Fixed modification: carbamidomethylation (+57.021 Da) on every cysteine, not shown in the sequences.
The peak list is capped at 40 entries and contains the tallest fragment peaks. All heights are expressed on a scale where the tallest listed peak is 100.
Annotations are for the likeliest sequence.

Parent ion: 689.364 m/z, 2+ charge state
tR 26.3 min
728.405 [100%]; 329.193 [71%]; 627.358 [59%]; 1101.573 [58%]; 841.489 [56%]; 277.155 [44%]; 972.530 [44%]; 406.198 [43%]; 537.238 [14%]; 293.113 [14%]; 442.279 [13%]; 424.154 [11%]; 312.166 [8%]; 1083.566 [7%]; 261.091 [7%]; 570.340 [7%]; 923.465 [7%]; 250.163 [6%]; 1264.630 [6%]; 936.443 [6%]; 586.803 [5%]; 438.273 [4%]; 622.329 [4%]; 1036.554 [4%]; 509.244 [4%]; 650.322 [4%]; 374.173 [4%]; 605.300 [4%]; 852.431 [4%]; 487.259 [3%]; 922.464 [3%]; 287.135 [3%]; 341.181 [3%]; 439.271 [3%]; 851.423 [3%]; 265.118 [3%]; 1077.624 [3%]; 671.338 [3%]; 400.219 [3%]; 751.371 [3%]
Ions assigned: y3 +PGR = 329.19 | y4 +I = 442.28 | y5 +Q = 570.34 | y6 +G = 627.36 | y7 +T = 728.41 | y8 +L = 841.49 | y9 +M = 972.53 | y10 +E = 1101.57 | y11 +Y = 1264.63 | b2 +LY = 277.16 | b3 +E = 406.20 | b4 +M = 537.24 | b5 +L = 650.32 | b6 +T = 751.37 | b8 +GQ = 936.44 | y3-NH3 = 312.17 | y10-H2O = 1083.57 | a4 = 509.24 | a5 = 622.33 | internal-EM = 261.09 | internal-YE-CO = 265.12 | internal-TGQ = 287.14 | internal-YE = 293.11 | internal-EML = 374.17 | internal-LTGQ = 400.22 | internal-YEM = 424.15
Putative peptide: LYEMLTGQIPGR (very high, 99%)
Modified residues: none | Calculated monoisotopic mass: 1376.7122 Da | Source protein: Serine-threonine protein kinase (MXAN_1088, Q1DDC5) | Taxon: Myxococcus xanthus | Precursor neutral mass: 1376.713 Da | Termini: one end was not made by the enzyme | Residues the ladder does not order: P10-R12

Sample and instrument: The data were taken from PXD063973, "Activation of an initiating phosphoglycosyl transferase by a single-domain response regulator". The sample comes from Myxococcus xanthus DK 1622. The protein sample was treated with trypsin for digestion. These are HCD spectra acquired on Orbitrap Exploris 480.